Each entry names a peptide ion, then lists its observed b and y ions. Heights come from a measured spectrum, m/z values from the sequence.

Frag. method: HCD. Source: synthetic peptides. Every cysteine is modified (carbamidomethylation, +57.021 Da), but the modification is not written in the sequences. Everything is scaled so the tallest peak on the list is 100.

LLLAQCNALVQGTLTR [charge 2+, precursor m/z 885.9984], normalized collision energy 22
175.119 11 y1
227.175 29 b2
276.167 18 y2
340.259 29 b3
389.251 21 y3
411.297 24 b4
490.298 9 y4
539.355 25 b5
547.320 60 y5
616.824 3 y11++
675.378 100 y6
680.854 15 y12++
699.386 14 b6
716.372 33 y13++
772.914 54 y14++
774.447 53 y7
813.429 7 b7
829.456 5 y15++
884.466 22 b8
887.531 44 y8
958.568 18 y9
997.550 21 b9
1072.611 26 y10
1096.618 28 b10
1224.677 13 b11
1232.642 38 y11
1281.698 3 b12
1360.700 21 y12
1382.746 4 b13
1431.737 14 y13
1495.830 2 b14

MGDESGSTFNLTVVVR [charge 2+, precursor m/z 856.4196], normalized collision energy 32
175.119 58 y1
189.069 16 b2
274.187 21 y2
304.096 79 b3
373.256 76 y3
433.139 11 b4
472.324 30 y4
573.372 67 y5
640.354 7 y12++
686.456 44 y6
800.499 65 y7
947.567 80 y8
1048.615 75 y9
1135.647 49 y10
1192.668 100 y11
1279.700 99 y12
1408.743 14 y13

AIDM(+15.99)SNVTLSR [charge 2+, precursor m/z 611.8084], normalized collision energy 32
175.119 13 y1
185.128 40 b2
262.151 33 y2
300.155 32 b3
375.235 24 y3
447.191 5 b4
462.234 6 y8++
476.283 86 y4
519.748 9 y9++
534.223 2 b5
575.351 33 y5
648.266 2 b6
689.394 41 y6
747.334 3 b7
776.426 100 y7
848.382 1 b8
923.461 23 y8
1038.488 82 y9
1151.573 1 y10

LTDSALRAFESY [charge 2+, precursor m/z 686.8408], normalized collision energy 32
182.081 80 y1
215.139 39 b2
269.113 55 y2
417.198 4 b4
488.235 5 b5
757.420 12 b7
772.362 23 y6
828.457 10 b8
885.446 38 y7
956.484 27 y8
975.526 26 b9
1043.516 53 y9
1104.568 67 b10
1158.543 100 y10
1191.600 14 b11
1259.590 42 y11

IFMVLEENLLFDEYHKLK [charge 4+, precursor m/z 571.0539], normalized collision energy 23
147.113 1 y1
261.160 26 b2
392.200 14 b3
398.217 4 y9+++
435.912 2 y10+++
466.745 7 y7++
473.926 3 y11+++
491.269 27 b4
516.940 2 y12+++
540.280 82 y8++
596.822 100 y9++
597.649 5 y14+++
604.353 15 b5
653.364 27 y10++
674.352 6 y16+++
710.385 34 y11++
723.375 4 y17+++
733.395 14 b6
774.906 21 y12++
817.457 3 y6
839.428 16 y13++
862.438 7 b7
895.970 19 y14++
932.484 2 y7
945.504 6 y15++
976.481 16 b8
1079.552 2 y8
1089.565 5 b9

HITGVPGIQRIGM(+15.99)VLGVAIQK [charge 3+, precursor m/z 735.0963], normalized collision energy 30
147.113 16 y1
251.150 82 b2
275.171 13 y2
352.198 4 b3
388.255 7 y3
409.219 4 b4
459.293 6 y4
508.288 32 b5
615.382 5 y6
662.362 2 b7
738.411 6 b14++
775.446 3 b8
823.464 15 b16++
827.535 2 y8
848.501 51 y16++
872.998 5 b17++
908.517 14 b18++
926.545 14 y18++
977.069 100 y19++
1029.088 3 b20++
1033.611 11 y20++

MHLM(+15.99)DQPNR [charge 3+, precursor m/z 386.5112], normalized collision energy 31
175.119 26 y1
193.611 7 y3++
265.117 3 b4++
269.107 31 b2
289.162 13 y2
322.630 2 b5++
382.191 32 b3
386.215 100 y3
514.273 1 y4
529.226 9 b4
629.300 1 y5
644.253 4 b5

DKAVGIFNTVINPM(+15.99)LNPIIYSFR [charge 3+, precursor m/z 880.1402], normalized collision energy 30
175.119 4 y1
244.129 4 b2
315.166 5 b3
409.219 11 y3
414.235 8 b4
448.255 11 y7++
473.753 3 b9++
572.283 25 y4
584.340 17 b6
636.851 3 b12++
683.863 47 y11++
685.367 27 y5
685.377 27 b13++
731.409 6 b7
740.884 3 y12++
797.427 3 y13++
798.451 5 y6
845.452 6 b8
895.504 100 y7
946.499 9 b9
1009.547 39 y8
1045.568 17 b10
1122.631 25 y9
1158.652 11 b11
1269.666 4 y10
1272.695 30 b12
1366.719 20 y11
1369.747 3 b13
1480.762 7 y12

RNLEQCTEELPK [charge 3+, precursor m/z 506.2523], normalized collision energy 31
147.113 20 y1
244.166 85 y2
257.143 7 b4++
271.151 16 b2
321.172 9 b5++
357.250 17 y3
358.695 2 y6++
384.235 65 b3
401.187 6 b6++
438.710 4 y7++
486.292 20 y4
502.740 3 y8++
513.278 100 b4
615.335 27 y5
641.337 46 b5
716.383 47 y6
801.367 6 b6
876.413 25 y7
902.415 2 b7
1004.472 2 y8
1031.458 2 b8
1160.500 4 b9

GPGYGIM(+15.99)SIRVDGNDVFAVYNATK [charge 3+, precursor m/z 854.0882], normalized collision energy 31
147.113 17 y1
155.081 47 b2
212.103 52 b3
248.160 26 y2
319.198 19 y3
375.166 23 b4
432.188 5 b5
433.241 32 y4
545.272 12 b6
596.304 50 y5
631.814 3 b12++
692.307 3 b7
695.372 26 y6
766.409 33 y7
774.859 29 b15++
824.393 16 b16++
834.921 19 y15++
891.463 12 y16++
897.928 4 b17++
913.478 55 y8
933.446 11 b18++
934.979 26 y17++
1008.496 47 y18++
1012.546 17 y9
1065.038 18 y19++
1093.549 100 y20++
1127.573 4 y10
1175.081 25 y21++
1203.592 50 y22++
1298.638 17 y12

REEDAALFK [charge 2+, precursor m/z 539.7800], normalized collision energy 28
147.113 54 y1
286.151 1 b2
294.181 75 y2
301.132 1 b5++
336.651 4 b6++
393.193 4 b7++
407.265 10 y3
415.194 3 b3
466.727 1 b8++
478.302 3 y4
530.221 33 b4
549.340 21 y5
601.258 10 b5
664.366 1 y6
672.295 58 b6
785.379 100 b7
793.409 1 y7
922.452 2 y8
932.447 40 b8

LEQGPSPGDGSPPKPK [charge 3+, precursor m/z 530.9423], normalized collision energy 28
147.113 4 y1
243.134 73 b2
244.166 22 y2
283.687 40 y5++
327.203 3 y6++
355.713 5 y7++
371.193 22 b3
413.227 4 y8++
428.214 11 b4
469.313 14 y4
490.264 91 y10++
525.267 24 b5
533.780 12 y11++
566.366 81 y5
582.306 49 y12++
610.817 100 y13++
612.299 18 b6
653.398 6 y6
674.846 90 y14++
710.420 18 y7
739.368 26 y15++
825.446 5 y8
882.468 14 y9
938.421 6 b10
979.521 21 y10
1025.453 4 b11
1066.553 3 y11
1163.605 3 y12

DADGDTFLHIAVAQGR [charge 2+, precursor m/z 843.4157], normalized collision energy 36
175.119 12 y1
187.071 22 b2
232.140 10 y2
302.098 10 b3
359.120 10 b4
360.199 8 y3
426.246 15 y8++
431.236 31 y4
474.147 9 b5
482.788 4 y9++
530.305 21 y5
556.322 2 y10++
575.194 15 b6
601.342 99 y6
606.846 4 y11++
692.870 3 y13++
714.426 77 y7
722.263 7 b7
750.384 2 y14++
835.347 4 b8
851.485 100 y8
964.569 44 y9
972.406 13 b9
1085.490 4 b10
1111.637 20 y10
1156.527 4 b11
1212.685 11 y11
1255.595 1 b12
1327.712 4 y12
1384.733 5 y13
1499.760 2 y14

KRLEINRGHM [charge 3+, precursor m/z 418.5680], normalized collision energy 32
150.058 100 y1
287.117 20 y2
364.187 19 y6++
455.783 31 b7++
484.293 50 b8++
500.240 12 y4
527.330 34 b4
552.823 95 b9++
614.283 39 y5
727.367 16 y6
967.580 13 b8